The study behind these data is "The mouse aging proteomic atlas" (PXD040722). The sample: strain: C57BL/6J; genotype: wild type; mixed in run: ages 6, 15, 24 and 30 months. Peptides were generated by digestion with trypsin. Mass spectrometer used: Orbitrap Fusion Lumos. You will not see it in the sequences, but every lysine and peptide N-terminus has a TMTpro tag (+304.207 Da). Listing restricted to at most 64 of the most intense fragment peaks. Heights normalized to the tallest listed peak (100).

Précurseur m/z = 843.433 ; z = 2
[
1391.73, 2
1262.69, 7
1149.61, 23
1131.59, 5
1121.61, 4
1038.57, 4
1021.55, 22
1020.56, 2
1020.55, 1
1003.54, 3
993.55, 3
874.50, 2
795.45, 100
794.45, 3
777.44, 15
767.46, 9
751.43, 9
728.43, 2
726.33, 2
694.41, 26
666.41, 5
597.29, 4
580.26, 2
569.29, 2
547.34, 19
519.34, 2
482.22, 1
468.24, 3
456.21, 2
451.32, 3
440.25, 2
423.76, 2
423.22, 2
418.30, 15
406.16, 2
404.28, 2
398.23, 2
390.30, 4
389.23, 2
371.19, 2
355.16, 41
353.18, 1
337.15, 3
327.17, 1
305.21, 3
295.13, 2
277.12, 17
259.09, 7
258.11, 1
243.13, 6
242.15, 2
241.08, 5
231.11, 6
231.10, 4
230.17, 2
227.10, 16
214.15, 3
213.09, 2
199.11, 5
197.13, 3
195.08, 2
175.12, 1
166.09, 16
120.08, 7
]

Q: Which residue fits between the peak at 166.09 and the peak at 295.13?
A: The observed gap, 129.04, agrees with the residue mass of glutamate (E), 129.04.

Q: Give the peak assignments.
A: b4 = 795.45 | internal PEQ = 355.16 | b3 = 694.41 | b7 = 1149.61 | b6 = 1021.55 | b2 = 547.34 | y2-H2O = 277.12 | internal PE = 227.10 | y1 = 166.09 | b4-H2O = 777.44 | b1 = 418.30 | a4 = 767.46 | b8 = 1262.69 | internal EE = 259.09 | Imm-F = 120.08 | internal IE = 243.13 | internal EE-H2O = 241.08 | b7-H2O = 1131.59 | internal TP = 199.11 | a3 = 666.41 | a1 = 390.30 | a7 = 1121.61 | internal PEQIE = 597.29 | internal EE-CO = 231.10 | a6 = 993.55 | internal PEQI = 468.24 | internal QI-CO = 214.15 | whole tag = 305.21 | b6-H2O = 1003.54 | internal PEQ-H2O = 337.15 | y3-H2O = 406.16 | internal TPEQ = 456.21 | b5-H2O = 874.50 | b9 = 1391.73 | internal EQI = 371.19 | y2 = 295.13 | internal QI = 242.15 | internal PEQIEE = 726.33 | a2 = 519.34 | internal EQI-H2O = 353.18 | internal EQ = 258.11

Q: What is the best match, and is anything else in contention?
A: IEFTPEQIEEF [99%]